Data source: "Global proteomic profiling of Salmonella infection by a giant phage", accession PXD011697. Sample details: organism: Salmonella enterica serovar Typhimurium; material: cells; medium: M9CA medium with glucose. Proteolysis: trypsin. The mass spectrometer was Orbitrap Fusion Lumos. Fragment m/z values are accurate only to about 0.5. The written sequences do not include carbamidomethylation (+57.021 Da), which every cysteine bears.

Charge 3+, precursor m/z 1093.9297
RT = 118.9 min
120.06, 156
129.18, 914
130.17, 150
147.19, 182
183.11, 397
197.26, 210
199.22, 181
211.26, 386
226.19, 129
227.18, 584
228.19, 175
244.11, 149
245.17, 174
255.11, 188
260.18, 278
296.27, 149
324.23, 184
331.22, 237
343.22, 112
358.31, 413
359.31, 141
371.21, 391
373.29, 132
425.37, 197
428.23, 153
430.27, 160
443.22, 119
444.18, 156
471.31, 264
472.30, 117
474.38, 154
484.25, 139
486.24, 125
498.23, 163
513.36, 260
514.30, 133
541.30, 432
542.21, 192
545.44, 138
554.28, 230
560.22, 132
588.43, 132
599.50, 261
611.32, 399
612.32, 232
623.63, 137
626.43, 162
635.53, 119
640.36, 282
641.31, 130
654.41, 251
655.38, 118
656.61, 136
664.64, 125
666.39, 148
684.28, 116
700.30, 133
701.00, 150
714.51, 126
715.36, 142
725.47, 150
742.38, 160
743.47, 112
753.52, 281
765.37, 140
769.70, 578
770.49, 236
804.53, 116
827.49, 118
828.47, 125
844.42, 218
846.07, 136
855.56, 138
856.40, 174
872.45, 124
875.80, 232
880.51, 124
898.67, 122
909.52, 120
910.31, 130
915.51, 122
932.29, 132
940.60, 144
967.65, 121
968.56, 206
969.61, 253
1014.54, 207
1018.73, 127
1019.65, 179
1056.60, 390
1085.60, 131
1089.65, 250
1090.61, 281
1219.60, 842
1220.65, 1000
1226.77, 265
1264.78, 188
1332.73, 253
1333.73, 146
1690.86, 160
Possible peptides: {"IPLCGLVSGYNATALPDGPDRLPLLMATLLK": "99%"}
Theoretical neutral mass: 3278.7771 Da; Precursor error: -3.0 ppm; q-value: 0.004; Order taken from the database: G9-T13, P16-D17, G18-M26
Interpreted peaks: 1220.65 = y23++, 129.18 = y1-H2O, 769.70 = y14++, 541.30 = b5, 183.11 = a2, 1056.60 = y30+++, 211.26 = b2, 753.52 = b7, 260.18 = y2, 654.41 = b6, 875.80 = y16++, 542.21 = b5 isotope, 324.23 = b3, 147.19 = y1, 474.38 = y4, 296.27 = a3, 484.25 = b4, 545.44 = y5, 373.29 = y3, 932.29 = y17++, 967.65 = y18++, 655.38 = b6 isotope